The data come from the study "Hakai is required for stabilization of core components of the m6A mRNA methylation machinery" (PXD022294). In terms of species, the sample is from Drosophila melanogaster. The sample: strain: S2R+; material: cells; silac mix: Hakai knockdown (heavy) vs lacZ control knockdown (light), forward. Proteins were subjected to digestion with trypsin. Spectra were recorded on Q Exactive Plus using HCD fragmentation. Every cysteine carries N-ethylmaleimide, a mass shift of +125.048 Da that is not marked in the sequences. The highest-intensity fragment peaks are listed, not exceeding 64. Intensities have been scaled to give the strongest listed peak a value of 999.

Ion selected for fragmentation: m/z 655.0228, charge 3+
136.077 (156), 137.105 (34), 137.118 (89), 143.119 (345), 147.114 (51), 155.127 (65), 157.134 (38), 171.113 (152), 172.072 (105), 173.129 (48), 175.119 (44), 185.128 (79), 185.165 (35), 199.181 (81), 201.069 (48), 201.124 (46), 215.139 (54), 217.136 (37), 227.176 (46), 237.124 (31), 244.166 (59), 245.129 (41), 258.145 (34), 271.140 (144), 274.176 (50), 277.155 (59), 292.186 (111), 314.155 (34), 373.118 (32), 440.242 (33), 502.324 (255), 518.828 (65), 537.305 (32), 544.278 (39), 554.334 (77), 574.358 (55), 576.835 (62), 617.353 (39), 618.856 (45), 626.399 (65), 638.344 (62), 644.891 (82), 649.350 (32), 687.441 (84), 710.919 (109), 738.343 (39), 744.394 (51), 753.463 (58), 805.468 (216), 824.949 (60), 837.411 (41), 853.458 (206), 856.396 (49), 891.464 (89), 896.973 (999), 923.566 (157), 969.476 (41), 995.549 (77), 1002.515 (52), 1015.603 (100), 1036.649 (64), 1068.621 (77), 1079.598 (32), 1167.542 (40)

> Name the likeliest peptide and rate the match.
AVSGCLAEIRPDLQLPR
Reliability: almost certain

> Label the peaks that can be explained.
y15++ = 896.973, a2 = 143.119, y14++ = 853.458, b2 = 171.113, y12++ = 710.919, y9++ = 554.334, y5 = 626.399, y13++ = 824.949, b8 = 856.396, y10++ = 618.856, y1 = 175.119, b9 = 969.476, b3 = 258.145, precursor-NH3+++ = 649.350, int(SGC) = 373.118

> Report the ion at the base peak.
mz=896.973; ion=y15++; description=the last 15 residues (SGCLAEIRPDLQLPR), charge 2+